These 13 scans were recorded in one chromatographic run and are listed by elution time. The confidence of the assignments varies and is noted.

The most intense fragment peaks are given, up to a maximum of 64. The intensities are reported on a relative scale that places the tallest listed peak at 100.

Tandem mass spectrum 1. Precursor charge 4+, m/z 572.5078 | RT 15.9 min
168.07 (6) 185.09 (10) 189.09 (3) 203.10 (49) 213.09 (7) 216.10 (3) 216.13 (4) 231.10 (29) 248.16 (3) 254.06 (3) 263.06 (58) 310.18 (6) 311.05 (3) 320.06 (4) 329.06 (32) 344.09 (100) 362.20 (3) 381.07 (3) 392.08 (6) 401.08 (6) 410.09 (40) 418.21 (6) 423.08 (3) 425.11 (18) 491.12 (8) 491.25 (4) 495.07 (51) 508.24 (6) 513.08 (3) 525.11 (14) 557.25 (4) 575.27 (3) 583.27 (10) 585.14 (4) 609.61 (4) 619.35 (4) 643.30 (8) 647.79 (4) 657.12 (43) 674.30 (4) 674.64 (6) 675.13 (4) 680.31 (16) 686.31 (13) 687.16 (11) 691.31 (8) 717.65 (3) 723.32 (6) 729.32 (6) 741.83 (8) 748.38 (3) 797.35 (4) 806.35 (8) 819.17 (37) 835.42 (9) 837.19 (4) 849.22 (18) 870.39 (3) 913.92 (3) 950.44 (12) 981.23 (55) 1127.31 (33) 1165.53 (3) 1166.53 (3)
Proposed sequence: TEETSKETSESQDSEKENTK - high
Formula: C89H147N25O45; Theoretical neutral mass: 2285.9983 Da; Taxon: Homo sapiens
Assigned peaks: 203.10 = a2, 213.09 = b2-H2O, 231.10 = b2, 248.16 = y2, 310.18 = y5++, 362.20 = y3, 418.21 = y7++, 491.25 = y4, 583.27 = y10++, 609.61 = y16+++, 619.35 = y5, 643.30 = y17+++, 647.79 = y11++, 686.31 = y18+++, 691.31 = y12++, 729.32 = y19+++, 741.83 = y13++, 748.38 = y6, 797.35 = y14-H2O++, 806.35 = y14++, 835.42 = y7, 870.39 = y15++, 913.92 = y16++, 950.44 = y8, 1165.53 = y10, 1166.53 = y10 13C

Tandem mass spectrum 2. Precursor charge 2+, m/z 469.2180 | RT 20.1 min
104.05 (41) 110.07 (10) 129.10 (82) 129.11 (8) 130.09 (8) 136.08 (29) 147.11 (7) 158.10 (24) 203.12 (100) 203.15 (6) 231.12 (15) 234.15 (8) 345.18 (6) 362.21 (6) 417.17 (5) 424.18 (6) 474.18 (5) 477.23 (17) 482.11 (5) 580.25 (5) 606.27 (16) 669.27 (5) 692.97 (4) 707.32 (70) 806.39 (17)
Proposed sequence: MVTEDQSK - high
Formula: C37H64N10O16S; Theoretical neutral mass: 936.4222 Da; Taxon: Homo sapiens
Assigned peaks: 104.05 = imm M, 129.10 = y1-H2O, 130.09 = y1-NH3, 147.11 = y1, 203.12 = a2, 231.12 = b2, 234.15 = y2, 345.18 = y3-NH3, 362.21 = y3, 474.18 = int(TEDQ), 477.23 = y4, 606.27 = y5, 707.32 = y6, 806.39 = y7

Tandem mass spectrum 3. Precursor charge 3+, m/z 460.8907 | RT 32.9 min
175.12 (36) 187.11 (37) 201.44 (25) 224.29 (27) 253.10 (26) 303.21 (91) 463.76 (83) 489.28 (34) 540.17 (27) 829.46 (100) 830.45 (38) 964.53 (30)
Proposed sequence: YGM[Oxidation]SPPGSVADKR - fairly high
Formula: C58H93N17O20S; Theoretical neutral mass: 1379.6503 Da; Taxon: Homo sapiens
Assigned peaks: 175.12 = y1, 187.11 = int(SV), 303.21 = y2, 463.76 = y9++, 489.28 = y4, 829.46 = y8

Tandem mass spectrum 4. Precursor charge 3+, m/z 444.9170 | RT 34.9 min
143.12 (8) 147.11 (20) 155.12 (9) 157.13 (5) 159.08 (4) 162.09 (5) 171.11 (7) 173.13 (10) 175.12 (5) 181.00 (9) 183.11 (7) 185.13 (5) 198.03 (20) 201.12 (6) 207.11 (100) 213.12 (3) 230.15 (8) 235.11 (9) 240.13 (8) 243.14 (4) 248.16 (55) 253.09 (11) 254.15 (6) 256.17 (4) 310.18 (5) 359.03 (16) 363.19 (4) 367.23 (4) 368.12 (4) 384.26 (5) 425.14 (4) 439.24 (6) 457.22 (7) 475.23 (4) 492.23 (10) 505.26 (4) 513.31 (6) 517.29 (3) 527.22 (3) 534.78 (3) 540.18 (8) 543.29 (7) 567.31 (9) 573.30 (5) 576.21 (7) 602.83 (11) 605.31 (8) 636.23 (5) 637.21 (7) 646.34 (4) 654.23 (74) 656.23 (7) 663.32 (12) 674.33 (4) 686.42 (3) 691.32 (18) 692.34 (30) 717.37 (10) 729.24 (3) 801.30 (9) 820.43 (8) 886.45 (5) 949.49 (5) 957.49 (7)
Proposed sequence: KAALEKSLEDTK - high
Formula: C57H101N15O21; Theoretical neutral mass: 1331.7296 Da; Taxon: Homo sapiens
Assigned peaks: 147.11 = y1, 183.11 = b2-NH3, 230.15 = y2-H2O, 248.16 = y2, 254.15 = b3-NH3, 256.17 = int(AAL), 363.19 = y3, 367.23 = b4-NH3, 384.26 = b4, 439.24 = prec-NH3+++, 492.23 = y4, 513.31 = b5, 534.78 = b10-NH3++, 543.29 = b10++, 567.31 = y10++, 602.83 = y11++, 605.31 = y5, 674.33 = y6-H2O, 692.34 = y6, 820.43 = y7, 949.49 = y8

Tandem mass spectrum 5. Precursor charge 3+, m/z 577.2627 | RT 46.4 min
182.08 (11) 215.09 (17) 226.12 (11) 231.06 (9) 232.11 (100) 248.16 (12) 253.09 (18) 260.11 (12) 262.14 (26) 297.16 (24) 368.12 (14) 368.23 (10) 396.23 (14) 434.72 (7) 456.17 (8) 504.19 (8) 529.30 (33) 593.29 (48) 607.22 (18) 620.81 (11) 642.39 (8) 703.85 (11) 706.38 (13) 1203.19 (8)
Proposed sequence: C[Carbamidomethyl]VDDHM[Oxidation]HLIPTM[Oxidation]TK - fairly high
Formula: C71H116N20O24S3; Theoretical neutral mass: 1728.7633 Da; Taxon: Homo sapiens
Assigned peaks: 231.06 = int(DD), 232.11 = a2, 248.16 = y2, 253.09 = int(DH), 260.11 = b2, 297.16 = y5++, 368.12 = int(DDH), 456.17 = b7++, 529.30 = y5-CH4SO, 593.29 = y5, 620.81 = y10++, 642.39 = y6-CH4SO, 706.38 = y6

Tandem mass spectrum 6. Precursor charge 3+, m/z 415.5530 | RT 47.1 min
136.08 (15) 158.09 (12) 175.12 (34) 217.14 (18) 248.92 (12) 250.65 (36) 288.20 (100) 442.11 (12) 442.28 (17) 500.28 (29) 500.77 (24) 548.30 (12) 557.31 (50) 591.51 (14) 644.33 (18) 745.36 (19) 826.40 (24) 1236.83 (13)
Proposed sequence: MIRAESGPDLR - high
Formula: C51H89N17O17S; Theoretical neutral mass: 1243.6343 Da; Taxon: Homo sapiens
Assigned peaks: 158.09 = y1-NH3, 175.12 = y1, 217.14 = a2, 250.65 = y4++, 288.20 = y2, 500.28 = y4, 500.77 = y9++, 548.30 = y10-H2O++, 557.31 = y5, 644.33 = y6, 745.36 = b7, 826.40 = y8-H2O

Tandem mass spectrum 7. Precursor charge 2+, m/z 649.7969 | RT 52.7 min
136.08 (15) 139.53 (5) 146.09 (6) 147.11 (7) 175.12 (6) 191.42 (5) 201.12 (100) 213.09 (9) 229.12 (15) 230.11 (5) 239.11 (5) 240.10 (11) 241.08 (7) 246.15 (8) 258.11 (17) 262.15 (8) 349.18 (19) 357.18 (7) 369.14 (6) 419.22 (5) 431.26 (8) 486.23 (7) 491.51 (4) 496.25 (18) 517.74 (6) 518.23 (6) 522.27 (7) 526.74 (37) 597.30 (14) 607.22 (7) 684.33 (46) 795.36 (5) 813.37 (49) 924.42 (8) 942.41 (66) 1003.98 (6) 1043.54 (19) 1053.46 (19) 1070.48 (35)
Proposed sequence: DIQEESTFSSR - high
Formula: C53H83N15O23; Theoretical neutral mass: 1297.5786 Da; Taxon: Homo sapiens
Assigned peaks: 175.12 = y1, 201.12 = a2, 229.12 = b2, 230.11 = int(QE-CO), 240.10 = int(QE-H2O), 258.11 = int(QE), 262.15 = y2, 349.18 = y3, 357.18 = b3, 486.23 = b4, 496.25 = y4, 526.74 = y9-H2O++, 597.30 = y5, 684.33 = y6, 795.36 = y7-H2O, 813.37 = y7, 924.42 = y8-H2O, 942.41 = y8, 1053.46 = y9-NH3, 1070.48 = y9

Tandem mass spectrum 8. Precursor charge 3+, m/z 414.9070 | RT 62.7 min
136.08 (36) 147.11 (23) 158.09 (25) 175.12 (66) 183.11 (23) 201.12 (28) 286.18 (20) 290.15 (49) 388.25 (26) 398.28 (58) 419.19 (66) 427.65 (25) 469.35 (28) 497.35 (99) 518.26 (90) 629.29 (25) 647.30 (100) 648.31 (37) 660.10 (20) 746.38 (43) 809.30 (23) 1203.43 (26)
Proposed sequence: KGVIVVEVEDR - high
Formula: C54H95N15O18; Theoretical neutral mass: 1241.6980 Da; Taxon: Homo sapiens
Assigned peaks: 158.09 = y1-NH3, 175.12 = y1, 290.15 = y2, 398.28 = b4, 419.19 = y3, 469.35 = a5, 497.35 = b5, 518.26 = y4, 629.29 = y5-H2O, 647.30 = y5, 746.38 = y6

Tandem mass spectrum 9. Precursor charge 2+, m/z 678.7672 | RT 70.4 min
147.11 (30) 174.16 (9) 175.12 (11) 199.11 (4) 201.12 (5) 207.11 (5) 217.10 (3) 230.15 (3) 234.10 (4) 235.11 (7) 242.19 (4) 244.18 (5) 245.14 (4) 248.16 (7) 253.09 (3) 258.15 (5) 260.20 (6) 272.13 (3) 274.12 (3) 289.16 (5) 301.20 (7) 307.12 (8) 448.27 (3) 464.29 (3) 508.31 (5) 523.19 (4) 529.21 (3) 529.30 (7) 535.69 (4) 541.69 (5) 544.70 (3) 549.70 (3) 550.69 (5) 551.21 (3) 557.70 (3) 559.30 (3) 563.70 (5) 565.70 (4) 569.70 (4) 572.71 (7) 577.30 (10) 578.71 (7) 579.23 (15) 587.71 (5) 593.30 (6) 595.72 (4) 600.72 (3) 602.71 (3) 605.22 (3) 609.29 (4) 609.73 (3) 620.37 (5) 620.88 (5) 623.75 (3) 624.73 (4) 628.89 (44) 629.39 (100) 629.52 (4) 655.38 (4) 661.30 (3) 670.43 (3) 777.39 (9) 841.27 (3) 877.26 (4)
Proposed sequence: none found

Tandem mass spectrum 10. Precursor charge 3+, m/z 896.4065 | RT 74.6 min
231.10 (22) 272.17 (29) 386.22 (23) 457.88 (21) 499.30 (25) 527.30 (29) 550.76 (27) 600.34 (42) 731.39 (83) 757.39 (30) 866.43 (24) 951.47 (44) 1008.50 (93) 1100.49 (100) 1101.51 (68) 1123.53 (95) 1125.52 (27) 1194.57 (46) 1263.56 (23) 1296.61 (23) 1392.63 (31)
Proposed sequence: RQLEETNNDYETADGGYMTLNPR - high
Formula: C111H171N33O43S; Theoretical neutral mass: 2686.1929 Da; Taxon: Homo sapiens
Assigned peaks: 272.17 = y2, 386.22 = y3, 499.30 = y4, 527.30 = b4, 550.76 = b9++, 600.34 = y5, 731.39 = y6, 757.39 = b6, 951.47 = y8, 1008.50 = y9, 1100.49 = b9, 1123.53 = y10, 1194.57 = y11, 1263.56 = b10, 1392.63 = b11

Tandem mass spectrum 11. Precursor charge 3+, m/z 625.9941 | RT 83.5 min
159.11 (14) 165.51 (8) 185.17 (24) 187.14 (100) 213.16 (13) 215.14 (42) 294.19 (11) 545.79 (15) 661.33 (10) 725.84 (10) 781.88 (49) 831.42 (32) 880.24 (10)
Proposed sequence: TLVIEDDVRFEHQFK - fairly high
Formula: C85H130N22O26; Theoretical neutral mass: 1874.9527 Da; Taxon: Homo sapiens
Assigned peaks: 185.17 = int(LV-CO), 187.14 = a2, 213.16 = int(LV), 215.14 = b2, 294.19 = y2, 545.79 = y8++, 781.88 = y12++, 831.42 = y13++

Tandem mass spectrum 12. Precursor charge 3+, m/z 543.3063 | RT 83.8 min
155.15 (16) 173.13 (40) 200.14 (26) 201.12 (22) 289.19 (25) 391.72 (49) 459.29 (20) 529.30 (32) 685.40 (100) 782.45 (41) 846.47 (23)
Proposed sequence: LSLAKFDAPPEAVAAK - fairly high
Formula: C75H122N18O22; Theoretical neutral mass: 1626.8981 Da; Taxon: Homo sapiens
Assigned peaks: 173.13 = a2, 200.14 = y2-H2O, 201.12 = b2, 289.19 = y3, 391.72 = y8++, 459.29 = y5, 685.40 = y7, 782.45 = y8, 846.47 = b8

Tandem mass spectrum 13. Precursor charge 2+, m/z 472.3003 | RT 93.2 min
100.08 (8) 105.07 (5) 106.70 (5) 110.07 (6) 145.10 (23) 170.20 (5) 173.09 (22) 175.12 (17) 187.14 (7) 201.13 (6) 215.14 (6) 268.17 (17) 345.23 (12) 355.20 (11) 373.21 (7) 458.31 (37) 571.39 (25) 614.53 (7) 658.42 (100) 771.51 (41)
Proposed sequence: ATLSILAVR - high
Formula: C42H78N12O12; Theoretical neutral mass: 942.5862 Da; Taxon: Homo sapiens
Assigned peaks: 145.10 = a2, 173.09 = b2, 175.12 = y1, 187.14 = int(TL-CO), 215.14 = int(TL), 268.17 = b3-H2O, 345.23 = y3, 355.20 = b4-H2O, 373.21 = b4, 458.31 = y4, 571.39 = y5, 658.42 = y6, 771.51 = y7

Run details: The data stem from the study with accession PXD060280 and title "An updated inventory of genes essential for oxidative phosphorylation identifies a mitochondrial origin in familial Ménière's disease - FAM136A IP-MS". The sample comes from Homo sapiens. The study builds an inventory of genes needed for oxidative phosphorylation and focuses on FAM136A, a gene linked to familial Ménière's disease, which supports inter-membrane space protein homeostasis. This dataset is an immunoprecipitation-mass spectrometry experiment in K562 cells that compares FAM136A pull-downs with GFP control pull-downs to find FAM136A interactors. enzyme=trypsin. Tandem mass spectra were obtained on Orbitrap Exploris 480 by means of HCD fragmentation.